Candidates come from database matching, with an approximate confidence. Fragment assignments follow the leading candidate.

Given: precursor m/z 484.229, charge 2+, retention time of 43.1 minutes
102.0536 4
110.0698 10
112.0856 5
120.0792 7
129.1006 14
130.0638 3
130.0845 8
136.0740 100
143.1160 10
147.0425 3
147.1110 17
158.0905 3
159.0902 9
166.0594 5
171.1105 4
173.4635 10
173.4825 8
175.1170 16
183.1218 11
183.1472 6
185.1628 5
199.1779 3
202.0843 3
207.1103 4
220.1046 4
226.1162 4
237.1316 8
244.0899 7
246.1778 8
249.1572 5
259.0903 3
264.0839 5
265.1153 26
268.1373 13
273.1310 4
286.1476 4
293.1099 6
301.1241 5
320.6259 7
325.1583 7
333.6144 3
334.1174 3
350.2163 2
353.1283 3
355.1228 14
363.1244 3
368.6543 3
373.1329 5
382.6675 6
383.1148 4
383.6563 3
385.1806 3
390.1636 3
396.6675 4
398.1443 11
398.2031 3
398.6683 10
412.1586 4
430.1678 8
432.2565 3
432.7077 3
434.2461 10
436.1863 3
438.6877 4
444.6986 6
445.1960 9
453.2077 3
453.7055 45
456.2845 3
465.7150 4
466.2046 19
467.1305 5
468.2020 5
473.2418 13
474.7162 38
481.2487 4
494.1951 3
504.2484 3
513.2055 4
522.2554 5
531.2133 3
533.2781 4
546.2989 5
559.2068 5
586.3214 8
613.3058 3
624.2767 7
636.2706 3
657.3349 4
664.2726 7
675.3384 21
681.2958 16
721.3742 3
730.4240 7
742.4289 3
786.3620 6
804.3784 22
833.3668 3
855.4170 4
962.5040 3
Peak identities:
ion	m/z
y1 +K	147.1110
y2 +V	246.1778
y3 +W	432.2565
y4 +N	546.2989
y5 +E	675.3384
y6 +E	804.3784
b2 +YE	293.1099
y1-H2O	129.1006
y1-NH3	130.0845
y6-H2O	786.3620
a2	265.1153
internal EEN-H2O	355.1228
internal EEN	373.1329
internal ENW-H2O	412.1586
internal ENW	430.1678
internal EENW	559.2068
imm(E)	102.0536
imm(Y)	136.0740
imm(W)	159.0902
Best candidate: YEENWVK
Estimated probability: 99%
Intensity explained: 35% | Source protein: Wings apart-like protein homolog (ROHU_036251, A0A498NCJ1) | Protein positions: 360-366 | Protein's organism: Labeo rohita | Order not fixed by the main ion series: none

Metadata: Taxonomy: Labeo rohita. The sample: material: intestine tissue; treatment: vehicle (PBS injection); time: 48 hours post infection. The proteins underwent trypsin digestion. MS2 spectra: HCD, acquired on Orbitrap Fusion.